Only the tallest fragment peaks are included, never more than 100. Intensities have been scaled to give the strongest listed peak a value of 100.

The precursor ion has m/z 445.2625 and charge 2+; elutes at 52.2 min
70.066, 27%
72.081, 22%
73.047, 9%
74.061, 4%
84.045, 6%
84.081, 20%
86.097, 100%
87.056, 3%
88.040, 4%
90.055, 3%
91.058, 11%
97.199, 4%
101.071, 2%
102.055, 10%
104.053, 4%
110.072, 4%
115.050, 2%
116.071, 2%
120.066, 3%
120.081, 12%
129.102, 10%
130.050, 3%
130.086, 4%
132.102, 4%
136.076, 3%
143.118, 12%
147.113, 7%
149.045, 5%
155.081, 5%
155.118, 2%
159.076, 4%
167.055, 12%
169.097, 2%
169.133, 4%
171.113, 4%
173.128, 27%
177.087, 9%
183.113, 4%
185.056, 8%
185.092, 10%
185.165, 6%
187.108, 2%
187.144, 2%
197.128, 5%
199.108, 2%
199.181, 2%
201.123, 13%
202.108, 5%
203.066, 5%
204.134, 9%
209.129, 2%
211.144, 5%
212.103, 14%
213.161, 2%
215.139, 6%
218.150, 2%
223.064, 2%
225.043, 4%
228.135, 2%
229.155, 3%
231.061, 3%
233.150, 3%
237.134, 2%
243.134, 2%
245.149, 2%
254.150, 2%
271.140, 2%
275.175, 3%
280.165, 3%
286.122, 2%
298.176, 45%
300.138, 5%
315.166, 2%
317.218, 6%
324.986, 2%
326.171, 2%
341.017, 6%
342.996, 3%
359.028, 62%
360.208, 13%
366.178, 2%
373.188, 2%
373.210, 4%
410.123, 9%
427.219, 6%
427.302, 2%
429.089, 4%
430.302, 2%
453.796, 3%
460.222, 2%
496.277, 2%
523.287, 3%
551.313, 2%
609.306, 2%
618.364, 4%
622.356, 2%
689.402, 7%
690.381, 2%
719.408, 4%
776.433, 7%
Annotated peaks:
84.081	immonium K-NH3
86.097	immonium L/I
104.053	immonium M
129.102	y1-H2O
130.086	y1-NH3
147.113	y1
173.128	a2
183.113	b2-H2O
187.108	y2-NH3
201.123	b2
204.134	y2
254.150	b3-H2O
317.218	y3
373.188	internal AGMI
430.302	y4
460.222	b5
618.364	y6
689.402	y7
776.433	y8
Best match: LSAGMIIGK
Reliability: almost certain, 99%
Monoisotopic mass: 888.5103 Da; Mass error: +0.2 ppm; Intensity explained: 32%; Cleavages seen: 7 of 8; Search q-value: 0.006; From protein: K Homology domain-containing protein (fubl-2, Q23487); Location: 249-257; Protein's organism: Caenorhabditis elegans; Precursor neutral mass: 888.510 Da; Stretches of unproven order: G4-M5

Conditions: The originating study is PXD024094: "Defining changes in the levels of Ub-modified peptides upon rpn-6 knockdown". Source species: Caenorhabditis elegans. Sample details: material: whole worms; genotype: wild type; time: day 5 of adulthood; extract: diGly (K-ε-GG) peptide enrichment; treatment: vector RNAi (control). Protease: trypsin. Spectra were acquired by HCD fragmentation; the instrument was Q Exactive HF.